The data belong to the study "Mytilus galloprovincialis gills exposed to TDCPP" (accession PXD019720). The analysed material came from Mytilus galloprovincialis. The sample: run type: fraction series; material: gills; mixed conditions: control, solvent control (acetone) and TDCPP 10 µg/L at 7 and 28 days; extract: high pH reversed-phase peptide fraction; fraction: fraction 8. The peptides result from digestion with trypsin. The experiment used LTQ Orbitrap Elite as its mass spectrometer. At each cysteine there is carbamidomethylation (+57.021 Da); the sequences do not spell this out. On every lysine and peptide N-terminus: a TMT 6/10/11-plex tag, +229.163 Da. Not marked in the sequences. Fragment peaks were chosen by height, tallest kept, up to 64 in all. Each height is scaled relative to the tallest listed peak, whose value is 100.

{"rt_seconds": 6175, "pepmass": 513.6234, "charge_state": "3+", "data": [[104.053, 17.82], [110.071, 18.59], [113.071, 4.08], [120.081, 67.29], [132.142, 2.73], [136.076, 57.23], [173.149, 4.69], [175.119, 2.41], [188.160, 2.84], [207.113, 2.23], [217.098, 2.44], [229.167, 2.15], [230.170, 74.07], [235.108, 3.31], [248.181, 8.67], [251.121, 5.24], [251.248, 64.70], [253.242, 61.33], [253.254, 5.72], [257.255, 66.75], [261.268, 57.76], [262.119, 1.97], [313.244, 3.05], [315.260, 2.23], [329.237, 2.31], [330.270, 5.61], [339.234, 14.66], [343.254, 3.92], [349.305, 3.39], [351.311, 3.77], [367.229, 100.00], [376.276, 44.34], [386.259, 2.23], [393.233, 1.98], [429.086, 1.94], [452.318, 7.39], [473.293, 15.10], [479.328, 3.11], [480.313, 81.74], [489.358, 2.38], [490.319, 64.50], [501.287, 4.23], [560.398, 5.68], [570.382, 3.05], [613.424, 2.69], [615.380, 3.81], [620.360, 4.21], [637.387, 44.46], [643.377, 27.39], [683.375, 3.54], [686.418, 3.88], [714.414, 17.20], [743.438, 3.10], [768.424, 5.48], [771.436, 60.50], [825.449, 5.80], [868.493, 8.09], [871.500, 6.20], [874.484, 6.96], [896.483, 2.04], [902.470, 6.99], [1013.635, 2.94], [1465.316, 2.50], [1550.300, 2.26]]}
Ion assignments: immonium M at 104.053, immonium H at 110.071, immonium F at 120.081, immonium Y at 136.076, int. YA-CO at 207.113, intact tag at 230.170, int. YA at 235.108, int. FN at 262.119, a1+ at 339.234, b1+ at 367.229, y1+ at 376.276, a2+ at 452.318, y2-NH3+ at 473.293, b2+ at 480.313, y2+ at 490.319, a3+ at 615.380, y3-NH3+ at 620.360, y3+ at 637.387, b3+ at 643.377, a4+ at 686.418, b4+ at 714.414, a5+ at 743.438, y4+ at 768.424, b5+ at 771.436, y5+ at 825.449, a6+ at 874.484, y6+ at 896.483, b6+ at 902.470
Interpretation: HIYAGMFNK
Est. probability: 0.99
Modifications: only the fixed ones
Molecular formula: C66[13C]8H113N15[15N]2O16S
Calculated mass: 1537.8481 Da
Error: +0.2 ppm
Bonds covered: 8 of 8
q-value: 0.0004
Measured neutral mass: 1537.848 Da